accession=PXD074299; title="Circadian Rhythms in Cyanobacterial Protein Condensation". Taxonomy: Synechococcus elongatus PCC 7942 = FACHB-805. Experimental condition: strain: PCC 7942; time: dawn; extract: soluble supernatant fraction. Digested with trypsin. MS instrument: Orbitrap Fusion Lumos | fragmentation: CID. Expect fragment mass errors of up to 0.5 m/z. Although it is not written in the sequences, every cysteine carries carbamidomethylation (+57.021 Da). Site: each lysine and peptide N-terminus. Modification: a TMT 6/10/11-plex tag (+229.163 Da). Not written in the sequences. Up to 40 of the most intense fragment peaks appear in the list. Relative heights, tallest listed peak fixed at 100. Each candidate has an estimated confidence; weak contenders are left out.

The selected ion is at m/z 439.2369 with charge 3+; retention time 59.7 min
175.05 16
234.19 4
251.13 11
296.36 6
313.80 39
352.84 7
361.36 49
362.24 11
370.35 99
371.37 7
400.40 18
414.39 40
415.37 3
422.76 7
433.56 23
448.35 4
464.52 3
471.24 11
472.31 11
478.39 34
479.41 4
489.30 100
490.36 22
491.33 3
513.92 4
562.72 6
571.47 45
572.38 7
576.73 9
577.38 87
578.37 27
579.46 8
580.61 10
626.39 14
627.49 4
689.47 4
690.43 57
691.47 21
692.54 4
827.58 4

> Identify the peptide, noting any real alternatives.
FAELHQADR, probability 99%

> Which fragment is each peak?
175.05  y1
313.80  y5 2+
361.36  y3
362.24  y3 isotope
370.35  y6 2+
414.39  b5 2+
433.56  p-H2O 3+
448.35  b2
471.24  y4-H2O
478.39  b6 2+
489.30  y4
490.36  y4 isotope
513.92  b7 2+
571.47  b8 2+
577.38  b3
578.37  b3 isotope
626.39  y5
627.49  y5 isotope
690.43  b4
691.47  b4 isotope
827.58  b5

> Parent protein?
Transaldolase (tal, Q5N127, Synechococcus sp.), residues 287 to 295 (not unique: other genes encoding it, 1).

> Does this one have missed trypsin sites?
No site was missed.